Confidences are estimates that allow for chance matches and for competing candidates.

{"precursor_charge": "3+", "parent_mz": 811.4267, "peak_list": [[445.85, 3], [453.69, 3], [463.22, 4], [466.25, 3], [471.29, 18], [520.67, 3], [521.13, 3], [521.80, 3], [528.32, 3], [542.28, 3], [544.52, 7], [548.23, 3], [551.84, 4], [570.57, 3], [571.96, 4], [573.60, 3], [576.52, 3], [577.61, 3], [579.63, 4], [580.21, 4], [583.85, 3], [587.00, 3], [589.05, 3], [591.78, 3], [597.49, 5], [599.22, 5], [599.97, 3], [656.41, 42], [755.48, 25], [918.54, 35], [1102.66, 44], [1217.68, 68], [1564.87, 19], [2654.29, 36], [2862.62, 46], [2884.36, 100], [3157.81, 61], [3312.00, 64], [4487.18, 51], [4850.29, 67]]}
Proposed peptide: DMPYTFIAYIDAIYVGKPNIK (0.90)
Monoisotopic mass: 2431.2498 Da
Bond coverage: 7 of 20
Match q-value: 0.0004
Organism: Clostridioides difficile
Stretches of unproven order: D1-I7, A8-I10, A12-I13, G16-K17, P18-K21
Marked peaks: y4+ 471.29; y6+ 656.41; y7+ 755.48; y8+ 918.54; y10+ 1102.66; y10++ 551.84; y11+ 1217.68; y14+ 1564.87; internal AYID 463.22

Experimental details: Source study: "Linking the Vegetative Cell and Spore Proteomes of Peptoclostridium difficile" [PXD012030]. Origin (species): Clostridioides difficile 630. Conditions of this sample: strain: 630; method: 15N metabolic labelling; ZIC-HILIC fractionation; nanoLC FT-ICR MS/MS. The protein sample was treated with trypsin for digestion.